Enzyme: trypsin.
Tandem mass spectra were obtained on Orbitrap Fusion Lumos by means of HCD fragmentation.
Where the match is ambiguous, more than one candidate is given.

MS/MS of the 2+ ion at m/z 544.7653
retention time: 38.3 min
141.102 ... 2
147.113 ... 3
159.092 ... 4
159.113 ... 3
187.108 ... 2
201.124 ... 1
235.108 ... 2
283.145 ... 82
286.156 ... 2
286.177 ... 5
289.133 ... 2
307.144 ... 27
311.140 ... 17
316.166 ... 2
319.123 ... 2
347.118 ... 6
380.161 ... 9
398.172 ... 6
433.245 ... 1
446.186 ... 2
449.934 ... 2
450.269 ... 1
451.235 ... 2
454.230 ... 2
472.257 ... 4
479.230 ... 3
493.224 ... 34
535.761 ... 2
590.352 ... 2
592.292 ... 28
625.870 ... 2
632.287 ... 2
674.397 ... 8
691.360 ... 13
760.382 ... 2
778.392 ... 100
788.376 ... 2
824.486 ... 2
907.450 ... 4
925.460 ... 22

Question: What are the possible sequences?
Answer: {"YFSVVWC[Carbamidomethyl]K": "99%"}

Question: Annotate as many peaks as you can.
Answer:
- y1 +K, 147.113
- y2 +C[Carbamidomethyl], 307.144
- y3 +W, 493.224
- y4 +V, 592.292
- y5 +V, 691.360
- y6 +S, 778.392
- y7 +F, 925.460
- b2 +YF, 311.140
- b3 +S, 398.172
- y2-H2O, 289.133
- y6-H2O, 760.382
- y7-H2O, 907.450
- y7-H2O^2, 454.230
- b3-H2O, 380.161
- b4-H2O, 479.230
- a2, 283.145
- prec-H2O^2, 535.761
- int(SV-CO), 159.113
- int(SV), 187.108
- int(FS), 235.108
- int(VW), 286.156
- int(SVV), 286.177
- int(WC[Carbamidomethyl]-CO), 319.123
- int(WC[Carbamidomethyl]), 347.118
- int(FSVV), 433.245
- int(VWC[Carbamidomethyl]), 446.186
- int(SVVW), 472.257
- imm(W), 159.092

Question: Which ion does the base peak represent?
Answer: m/z 778.392 is due to y6, that is, the last 6 residues (SVVWCK), charge 1+.

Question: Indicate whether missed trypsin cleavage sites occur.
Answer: None.